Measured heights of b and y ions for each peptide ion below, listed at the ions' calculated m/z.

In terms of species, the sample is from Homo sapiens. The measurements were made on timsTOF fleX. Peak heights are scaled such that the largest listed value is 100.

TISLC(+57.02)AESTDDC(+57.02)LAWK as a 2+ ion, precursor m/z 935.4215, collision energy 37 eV
(333.192 71) [y2+]; (404.229 91) [y3+]; (415.255 55) [b4+]; (575.286 80) [b5+]; (646.323 77) [b6+]
(677.344 100) [y5+]; (775.365 80) [b7+]; (862.398 57) [b8+]; (907.398 74) [y7+]; (1008.445 14) [y8+]
(1095.478 65) [y9+]; (1224.520 58) [y10+]; (1295.557 35) [y11+]; (1353.530 77) [b12+]; (1568.672 32) [y13+]

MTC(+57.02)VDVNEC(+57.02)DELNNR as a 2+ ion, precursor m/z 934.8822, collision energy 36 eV
(289.162 55) [y2+]; (516.289 44) [y4+]; (607.221 100) [b5+]; (706.290 48) [b6+]; (760.358 16) [y6+]
(820.333 40) [b7+]; (920.389 57) [y7+]; (949.375 21) [b8+]; (1049.432 58) [y8+]; (1163.475 40) [y9+]
(1224.433 13) [b10+]; (1262.543 31) [y10+]; (1377.570 55) [y11+]

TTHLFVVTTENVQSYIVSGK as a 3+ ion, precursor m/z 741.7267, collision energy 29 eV
(441.240 78) [y8++]; (490.774 92) [y9++]; (503.319 23) [y5+]; (547.796 99) [y10++]; (622.320 55) [b11++]
(662.841 95) [y12++]; (666.382 76) [y6+]; (671.854 85) [b12++]; (699.382 68) [b6+]; (753.414 72) [y7+]
(798.451 57) [b7+]; (881.473 64) [y8+]; (899.499 92) [b8+]; (942.509 100) [y17++]; (980.541 25) [y9+]
(1010.523 55) [b18++]; (1094.584 39) [y10+]; (1129.589 56) [b10+]; (1223.627 31) [y11+]

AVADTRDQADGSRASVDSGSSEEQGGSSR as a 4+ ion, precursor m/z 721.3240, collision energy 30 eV
(406.204 57) [y4+]; (425.188 86) [y8++]; (463.226 77) [y5+]; (468.704 78) [y9++]; (591.284 74) [y6+]
(707.837 83) [b14++]; (720.327 73) [y7+]; (800.887 82) [b16++]; (849.370 68) [y8+]; (858.401 73) [b17++]
(901.917 100) [b18++]; (930.428 54) [b19++]; (936.402 60) [y9+]; (973.944 63) [b20++]; (1017.460 67) [b21++]
(1080.455 55) [y11+]; (1081.981 59) [b22++]; (1146.502 88) [b23++]; (1210.531 66) [b24++]

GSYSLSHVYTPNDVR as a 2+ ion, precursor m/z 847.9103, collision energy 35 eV
(274.187 51) [y2+]; (595.272 44) [b6+]; (600.310 25) [y5+]; (701.358 33) [y6+]; (732.331 100) [b7+]
(831.400 84) [b8+]; (864.421 37) [y7+]; (963.489 52) [y8+]; (994.463 69) [b9+]; (1095.510 24) [b10+]
(1100.548 22) [y9+]

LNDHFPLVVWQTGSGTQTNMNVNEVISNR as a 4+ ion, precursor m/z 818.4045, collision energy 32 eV
(289.162 39) [y2+]; (376.194 51) [y3+]; (416.220 100) [y7++]; (468.751 94) [b8++]; (489.278 54) [y4+]
(518.285 44) [b9++]; (522.775 95) [y9++]; (588.346 30) [y5+]; (611.324 9) [b10++]; (627.289 59) [b5+]
(675.354 32) [b11++]; (695.841 59) [y12++]; (717.389 24) [y6+]; (724.341 52) [b6+]; (725.878 75) [b12++]
(759.870 48) [y13++]; (797.904 76) [b14++]; (810.394 65) [y14++]; (831.432 43) [y7+]; (837.425 41) [b7+]
(838.905 77) [y15++]; (876.939 51) [b16++]; (882.421 59) [y16++]; (910.931 22) [y17++]; (930.500 65) [y8+]
(936.494 48) [b8+]; (961.455 63) [y18++]; (1025.484 89) [y19++]; (1035.562 50) [b9+]; (1044.543 21) [y9+]
(1048.513 47) [b19++]; (1118.524 69) [y20++]; (1171.055 41) [b21++]; (1175.584 60) [y10+]; (1221.641 32) [b10+]

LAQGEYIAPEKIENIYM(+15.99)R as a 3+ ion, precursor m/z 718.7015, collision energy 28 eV
(485.218 32) [y3+]; (499.251 18) [b5+]; (598.302 74) [y4+]; (654.834 39) [y10++]; (657.359 10) [b12++]
(662.314 44) [b6+]; (690.353 100) [y11++]; (712.345 50) [y5+]; (746.895 73) [y12++]; (775.398 10) [b7+]
(778.901 71) [b14++]; (828.427 49) [y13++]; (846.436 68) [b8+]; (892.948 42) [y14++]; (921.459 51) [y15++]
(954.471 64) [y7+]; (985.488 81) [y16++]; (1021.007 53) [y17++]; (1200.626 24) [b11+]